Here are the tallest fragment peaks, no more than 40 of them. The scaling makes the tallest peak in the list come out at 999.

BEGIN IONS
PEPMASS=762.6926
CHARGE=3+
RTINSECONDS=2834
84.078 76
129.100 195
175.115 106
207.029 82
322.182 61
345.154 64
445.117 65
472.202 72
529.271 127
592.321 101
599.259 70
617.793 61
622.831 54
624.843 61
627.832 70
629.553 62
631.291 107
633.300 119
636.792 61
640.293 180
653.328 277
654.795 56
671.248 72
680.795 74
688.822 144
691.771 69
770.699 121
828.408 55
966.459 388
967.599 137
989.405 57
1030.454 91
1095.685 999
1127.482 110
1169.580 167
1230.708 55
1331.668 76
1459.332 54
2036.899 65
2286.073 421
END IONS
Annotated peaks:
599.259 → y9^2+
1030.454 → y16^2+
653.328 → b11^2+
2286.073 → precursor
Leading candidate: IIADFLKIHSEQRTC[+57.0215]EC[+57.0215]K with a potassium ion in place of a proton (+37.956 Da); the site is not settled - 0.40
Measured neutral mass: 2285.056 Da

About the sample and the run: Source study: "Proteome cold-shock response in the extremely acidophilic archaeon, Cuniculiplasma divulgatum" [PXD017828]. The specimen is from Cuniculiplasma divulgatum. Sample details: strain: S5 (JCM 30642T); material: cells; medium: modified DSMZ medium 88. The protease here was trypsin.